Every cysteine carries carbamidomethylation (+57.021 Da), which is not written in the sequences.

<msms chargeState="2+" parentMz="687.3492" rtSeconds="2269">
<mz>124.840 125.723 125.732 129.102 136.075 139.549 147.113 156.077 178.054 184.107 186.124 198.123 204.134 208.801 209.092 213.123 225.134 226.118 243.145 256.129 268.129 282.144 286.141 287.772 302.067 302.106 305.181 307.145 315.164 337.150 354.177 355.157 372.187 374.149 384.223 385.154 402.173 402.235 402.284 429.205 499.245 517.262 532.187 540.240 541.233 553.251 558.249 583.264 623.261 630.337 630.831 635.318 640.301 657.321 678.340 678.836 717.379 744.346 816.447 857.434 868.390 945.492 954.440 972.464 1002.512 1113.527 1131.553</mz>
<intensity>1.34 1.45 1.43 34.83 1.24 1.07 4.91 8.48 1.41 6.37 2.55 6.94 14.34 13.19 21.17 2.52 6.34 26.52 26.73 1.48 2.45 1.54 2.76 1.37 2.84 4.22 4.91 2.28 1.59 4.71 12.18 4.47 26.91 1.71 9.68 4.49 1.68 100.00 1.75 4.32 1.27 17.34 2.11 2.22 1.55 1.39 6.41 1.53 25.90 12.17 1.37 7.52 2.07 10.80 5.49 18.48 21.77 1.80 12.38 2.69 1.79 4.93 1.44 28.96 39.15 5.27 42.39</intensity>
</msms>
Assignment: NKEGEVSIDPTGK
How sure: 99%
Alternative assignments: none
PTMs: none
Matched intensity: 76%
Bonds covered: 11 of 12
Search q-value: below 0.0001
Species: Liquorilactobacillus hordei
Ion assignments:
129.102 → y1-18
147.113 → y1
186.124 → y2-18
204.134 → y2
225.134 → b2-18
226.118 → b2-17
243.145 → b2
256.129 → int(PTG)
268.129 → int(GEV-18)
286.141 → int(GEV)
305.181 → y3
315.164 → int(KEG)
354.177 → b3-18
355.157 → b3-17
372.187 → b3
384.223 → y4-18
402.235 → y4
429.205 → b4
517.262 → y5
540.240 → b5-18
558.249 → b5
657.321 → b6
678.340 → prec-18(2+)
678.836 → prec-17(2+)
717.379 → y7
744.346 → b7
816.447 → y8
857.434 → b8
945.492 → y9
972.464 → b9
1002.512 → y10
1131.553 → y11

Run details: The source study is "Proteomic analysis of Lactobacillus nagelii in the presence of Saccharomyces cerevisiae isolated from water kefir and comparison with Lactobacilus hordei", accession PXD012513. Sample details: organism: Liquorilactobacillus hordei; strain: TMW 1.1822; material: whole culture cells; treatment: none (single culture); time: 10 hour; medium: water kefir medium. Digested with trypsin. These are HCD spectra acquired on Q Exactive HF.